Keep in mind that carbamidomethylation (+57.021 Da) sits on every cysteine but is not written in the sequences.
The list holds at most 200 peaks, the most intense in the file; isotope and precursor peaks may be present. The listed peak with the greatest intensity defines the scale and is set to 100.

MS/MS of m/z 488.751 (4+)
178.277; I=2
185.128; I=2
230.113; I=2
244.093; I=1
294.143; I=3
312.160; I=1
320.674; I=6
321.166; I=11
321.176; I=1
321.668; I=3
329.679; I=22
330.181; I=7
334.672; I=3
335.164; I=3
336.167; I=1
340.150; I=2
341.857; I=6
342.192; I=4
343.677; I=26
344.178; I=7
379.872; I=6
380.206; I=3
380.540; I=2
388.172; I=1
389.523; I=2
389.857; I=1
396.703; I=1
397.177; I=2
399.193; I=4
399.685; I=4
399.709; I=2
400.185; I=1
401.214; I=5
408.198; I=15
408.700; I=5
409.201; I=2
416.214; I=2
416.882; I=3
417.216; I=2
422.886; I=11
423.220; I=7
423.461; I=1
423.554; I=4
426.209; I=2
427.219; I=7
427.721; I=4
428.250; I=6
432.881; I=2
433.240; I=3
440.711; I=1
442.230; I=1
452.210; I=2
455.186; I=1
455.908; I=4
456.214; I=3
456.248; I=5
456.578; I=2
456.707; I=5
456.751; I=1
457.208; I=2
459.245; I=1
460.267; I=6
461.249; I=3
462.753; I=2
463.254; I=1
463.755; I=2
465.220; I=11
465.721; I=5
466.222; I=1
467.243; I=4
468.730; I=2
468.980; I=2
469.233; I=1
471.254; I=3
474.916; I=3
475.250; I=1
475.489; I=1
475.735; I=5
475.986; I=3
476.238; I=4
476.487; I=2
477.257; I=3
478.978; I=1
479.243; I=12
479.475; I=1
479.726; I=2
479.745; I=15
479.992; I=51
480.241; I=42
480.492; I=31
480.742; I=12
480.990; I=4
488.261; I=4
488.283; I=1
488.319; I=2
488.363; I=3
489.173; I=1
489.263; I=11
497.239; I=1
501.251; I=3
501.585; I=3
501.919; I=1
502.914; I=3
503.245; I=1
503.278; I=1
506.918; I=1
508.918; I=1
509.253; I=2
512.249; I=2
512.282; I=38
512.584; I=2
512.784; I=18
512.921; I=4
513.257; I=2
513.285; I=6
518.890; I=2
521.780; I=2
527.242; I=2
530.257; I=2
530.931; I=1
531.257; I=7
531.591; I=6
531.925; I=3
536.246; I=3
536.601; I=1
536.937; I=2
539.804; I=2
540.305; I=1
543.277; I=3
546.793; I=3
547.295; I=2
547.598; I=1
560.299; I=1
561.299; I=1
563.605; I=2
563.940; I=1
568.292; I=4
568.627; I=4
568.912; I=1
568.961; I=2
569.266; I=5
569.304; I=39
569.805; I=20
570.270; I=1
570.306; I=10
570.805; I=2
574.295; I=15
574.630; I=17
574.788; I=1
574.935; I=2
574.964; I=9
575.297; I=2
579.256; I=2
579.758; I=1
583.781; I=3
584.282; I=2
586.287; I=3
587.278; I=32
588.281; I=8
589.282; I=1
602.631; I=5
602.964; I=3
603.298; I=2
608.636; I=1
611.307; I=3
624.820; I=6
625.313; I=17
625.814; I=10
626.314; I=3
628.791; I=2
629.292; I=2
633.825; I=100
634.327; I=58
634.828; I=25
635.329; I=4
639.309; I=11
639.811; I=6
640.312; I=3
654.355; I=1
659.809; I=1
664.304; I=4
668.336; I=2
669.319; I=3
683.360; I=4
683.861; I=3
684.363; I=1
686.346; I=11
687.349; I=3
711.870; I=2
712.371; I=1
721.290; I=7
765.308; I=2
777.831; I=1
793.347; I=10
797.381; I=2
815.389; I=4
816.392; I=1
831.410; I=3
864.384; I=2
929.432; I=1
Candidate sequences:
- KGTENGVENPNRIDSPPK (secure)
PTMs: none
Molecular formula: C81H134N26O30
Calculated mass: 1950.9759 Da
Share of listed intensity explained: 54%
Species: Mus musculus
Measured neutral mass: 1950.975 Da
Residues the ladder does not order: G2-E4, P10-R12, S15-P17
Peaks accounted for:
428.25	y4
543.28	y5
512.28	y9++
341.86	y9+++
569.30	y10++
379.87	y10+++
633.83	y11++
422.89	y11+++
683.36	y12++
455.91	y12+++
711.87	y13++
474.92	y13+++
608.64	y17+++
416.21	b4
530.26	b5
587.28	b6
294.14	b6++
686.35	b7
343.68	b7++
815.39	b8
408.20	b8++
929.43	b9
465.22	b9++
432.88	b12+++
508.92	b14+++
602.63	b17+++
503.28	y9-H2O++
560.30	y10-H2O++
624.82	y11-H2O++
625.31	y11-NH3++
512.25	b5-H2O
569.27	b6-H2O
668.34	b7-H2O
669.32	b7-NH3
334.67	b7-H2O++
335.16	b7-NH3++
797.38	b8-H2O
399.69	b8-NH3++
456.21	b9-H2O++
456.71	b9-NH3++
244.09	internal EN
400.19	internal ENGV
455.19	internal ENPN
342.19	y9+++ isotope
344.18	b7++ isotope
380.21	y10+++ isotope
380.54	y10+++ 2nd isotope
408.70	b8++ isotope
409.20	b8++ 2nd isotope
423.22	y11+++ isotope
423.55	y11+++ 2nd isotope
457.21	b9-NH3++ isotope
465.72	b9++ isotope
466.22	b9++ 2nd isotope
475.25	y13+++ isotope
509.25	b14+++ isotope
512.78	y9++ isotope
513.29	y9++ 2nd isotope
569.81	y10++ isotope
570.27	b6-H2O isotope
570.31	y10++ 2nd isotope
570.81	y10++ 3rd isotope
588.28	b6 isotope
589.28	b6 2nd isotope
602.96	b17+++ isotope
603.30	b17+++ 2nd isotope
625.81	y11-NH3++ isotope
626.31	y11-NH3++ 2nd isotope
634.33	y11++ isotope
634.83	y11++ 2nd isotope
635.33	y11++ 3rd isotope
683.86	y12++ isotope
684.36	y12++ 2nd isotope
687.35	b7 isotope
712.37	y13++ isotope
816.39	b8 isotope

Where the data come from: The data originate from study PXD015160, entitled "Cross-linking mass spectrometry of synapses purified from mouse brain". Origin (species): Mus musculus. Sample details: material: hippocampal synaptosomes; treatment: DSSO cross-linking. Digestion: trypsin. The instrument in this experiment was LTQ Orbitrap; ions were fragmented by CID.